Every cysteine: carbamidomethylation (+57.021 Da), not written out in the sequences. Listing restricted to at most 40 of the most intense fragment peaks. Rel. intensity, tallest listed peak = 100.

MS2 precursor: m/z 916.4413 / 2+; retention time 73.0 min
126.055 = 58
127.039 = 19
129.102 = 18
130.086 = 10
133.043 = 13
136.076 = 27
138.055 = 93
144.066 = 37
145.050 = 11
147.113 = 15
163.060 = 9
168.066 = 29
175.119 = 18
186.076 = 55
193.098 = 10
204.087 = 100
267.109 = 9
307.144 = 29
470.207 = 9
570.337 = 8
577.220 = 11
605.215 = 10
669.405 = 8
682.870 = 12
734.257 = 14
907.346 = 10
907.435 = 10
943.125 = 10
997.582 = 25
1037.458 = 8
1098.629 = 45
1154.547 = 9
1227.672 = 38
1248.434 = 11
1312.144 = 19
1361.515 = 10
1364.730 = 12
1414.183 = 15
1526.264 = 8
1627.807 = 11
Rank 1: GYSCHETGTAVVIQGPR [0.90]
PTMs: only the fixed ones | Chemical formula: C77H122N24O26S | Theoretical neutral mass: 1830.8683 Da | Precursor error: -0.1 ppm | Bond coverage: 7 of 16 | From protein: S-methyl-5'-thioadenosine phosphorylase (733102, Q1HQ82) | Position in protein: 157-173 | Species: Bombyx mori
Ion assignments: 1098.629 y11, 1227.672 y12, 136.076 imm Y, 997.582 y10, 175.119 y1, 734.257 b6, 133.043 imm C(cam), 1364.730 y13, 682.870 y13(2+), 577.220 a5, 605.215 b5, 907.435 prec-H2O(2+), 193.098 a2, 669.405 y6, 570.337 y5

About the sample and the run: The sample derives from Bombyx mori. The sample: extract: HILIC glycopeptide enrichment, trypsin in-solution digest. The peptides come from proteins digested with trypsin. Which instrument and fragmentation? Q Exactive HF and HCD.